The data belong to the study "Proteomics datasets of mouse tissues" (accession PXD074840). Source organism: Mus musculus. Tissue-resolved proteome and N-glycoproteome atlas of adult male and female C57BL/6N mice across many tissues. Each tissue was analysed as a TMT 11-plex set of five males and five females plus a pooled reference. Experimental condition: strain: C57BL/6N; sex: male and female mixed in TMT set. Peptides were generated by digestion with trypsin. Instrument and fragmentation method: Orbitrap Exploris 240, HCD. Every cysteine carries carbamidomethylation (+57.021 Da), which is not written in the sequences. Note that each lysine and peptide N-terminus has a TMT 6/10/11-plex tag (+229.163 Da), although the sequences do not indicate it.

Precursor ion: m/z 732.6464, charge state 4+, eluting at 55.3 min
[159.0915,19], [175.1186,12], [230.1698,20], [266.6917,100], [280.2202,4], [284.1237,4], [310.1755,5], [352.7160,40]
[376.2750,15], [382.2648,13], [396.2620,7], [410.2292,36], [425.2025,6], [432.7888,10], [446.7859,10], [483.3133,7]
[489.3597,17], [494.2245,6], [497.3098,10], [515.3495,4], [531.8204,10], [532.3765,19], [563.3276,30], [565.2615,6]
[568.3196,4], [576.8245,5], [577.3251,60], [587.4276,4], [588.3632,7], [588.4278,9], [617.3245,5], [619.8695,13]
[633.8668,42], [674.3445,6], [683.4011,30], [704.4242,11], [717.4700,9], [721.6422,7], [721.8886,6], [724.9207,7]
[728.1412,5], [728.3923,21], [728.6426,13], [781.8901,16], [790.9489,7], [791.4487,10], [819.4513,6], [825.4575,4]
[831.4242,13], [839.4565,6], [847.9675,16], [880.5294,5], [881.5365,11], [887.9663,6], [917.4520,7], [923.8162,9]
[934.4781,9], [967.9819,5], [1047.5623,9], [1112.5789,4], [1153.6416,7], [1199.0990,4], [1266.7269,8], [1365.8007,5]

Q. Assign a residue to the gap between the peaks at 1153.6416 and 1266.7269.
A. The difference is 113.0853, which corresponds to leucine or isoleucine (L/I), residue mass 113.0841.

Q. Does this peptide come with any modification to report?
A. Modifications to report: none.

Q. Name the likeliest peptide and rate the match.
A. KGFTTCIVTNNWLDDGDKR, 0.99

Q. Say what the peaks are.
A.
* 159.0915 = imm W
* 175.1186 = y1
* 230.1698 = intact tag
* 266.6917 = y2++
* 352.7160 = y4++
* 396.2620 = b3++
* 410.2292 = y5++
* 446.7859 = b4++
* 497.3098 = b5++
* 515.3495 = y2-NH3
* 532.3765 = y2
* 568.3196 = b6-H2O++
* 577.3251 = b6++
* 587.4276 = b1
* 617.3245 = y8++
* 633.8668 = b7++
* 674.3445 = y9++
* 683.4011 = b8++
* 704.4242 = y4
* 724.9207 = b9-H2O++
* 728.1412 = prec-H2O++++
* 728.3923 = prec-NH3++++
* 728.6426 = prec-NH3++++ iso1
* 781.8901 = y11++
* 790.9489 = b10++
* 791.4487 = b10++ iso1
* 819.4513 = y5
* 831.4242 = y12++
* 839.4565 = b11-NH3++
* 847.9675 = b11++
* 887.9663 = y13++
* 917.4520 = y6-NH3
* 934.4781 = y6
* 967.9819 = y14++
* 1047.5623 = y7
* 1112.5789 = b15++
* 1153.6416 = b6
* 1266.7269 = b7
* 1365.8007 = b8